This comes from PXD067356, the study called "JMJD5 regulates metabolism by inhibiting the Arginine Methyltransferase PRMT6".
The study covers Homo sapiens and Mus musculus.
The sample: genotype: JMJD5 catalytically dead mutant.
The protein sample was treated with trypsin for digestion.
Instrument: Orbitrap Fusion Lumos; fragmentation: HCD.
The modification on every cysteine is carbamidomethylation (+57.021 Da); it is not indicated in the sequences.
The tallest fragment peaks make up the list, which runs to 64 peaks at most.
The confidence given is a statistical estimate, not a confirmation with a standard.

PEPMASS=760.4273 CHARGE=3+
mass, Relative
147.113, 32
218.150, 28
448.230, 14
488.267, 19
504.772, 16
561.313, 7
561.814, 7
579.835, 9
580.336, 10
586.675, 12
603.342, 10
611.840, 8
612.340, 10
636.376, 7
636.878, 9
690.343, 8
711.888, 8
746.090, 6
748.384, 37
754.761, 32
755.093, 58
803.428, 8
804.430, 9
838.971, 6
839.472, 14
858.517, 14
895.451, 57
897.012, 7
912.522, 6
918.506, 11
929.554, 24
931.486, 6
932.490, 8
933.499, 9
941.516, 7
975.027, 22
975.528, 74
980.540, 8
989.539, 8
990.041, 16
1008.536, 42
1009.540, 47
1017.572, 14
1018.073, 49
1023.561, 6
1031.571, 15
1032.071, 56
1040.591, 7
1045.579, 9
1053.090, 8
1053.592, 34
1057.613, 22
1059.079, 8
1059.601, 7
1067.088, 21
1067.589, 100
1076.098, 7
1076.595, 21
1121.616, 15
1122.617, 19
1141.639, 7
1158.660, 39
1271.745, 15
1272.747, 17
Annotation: 147.113 [y1], 218.150 [y2], 603.342 [y6], 858.517 [y8], 929.554 [y9], 1057.613 [y10], 1158.660 [y11], 579.835 [y11++], 1271.745 [y12], 636.376 [y12++], 488.267 [b4], 748.384 [b6], 895.451 [b7], 448.230 [b7++], 1008.536 [b8], 504.772 [b8++], 1121.616 [b9], 561.313 [b9++], 611.840 [b10++], 838.971 [b14++], 975.027 [b17++], 1031.571 [b18++], 1067.088 [b19++], 912.522 [y9-NH3], 1040.591 [y10-NH3], 1141.639 [y11-NH3], 839.472 [y15-NH3++], 1053.090 [y19-H2O++], 980.540 [a8], 754.761 [prec-NH3+++], 561.814 [b9++ iso1], 580.336 [y11++ iso1], 612.340 [b10++ iso1], 636.878 [y12++ iso1], 755.093 [prec-NH3+++ iso1], 1009.540 [b8 iso1], 1122.617 [b9 iso1], 1272.747 [y12 iso1]
Leading candidate: RSLMPYFLLTQAVRTGNLAK - confident, 99%
Chemical formula: C103H171N29O27S | Intensity explained: 59% | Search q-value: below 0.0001 | Observed mass: 2278.260 Da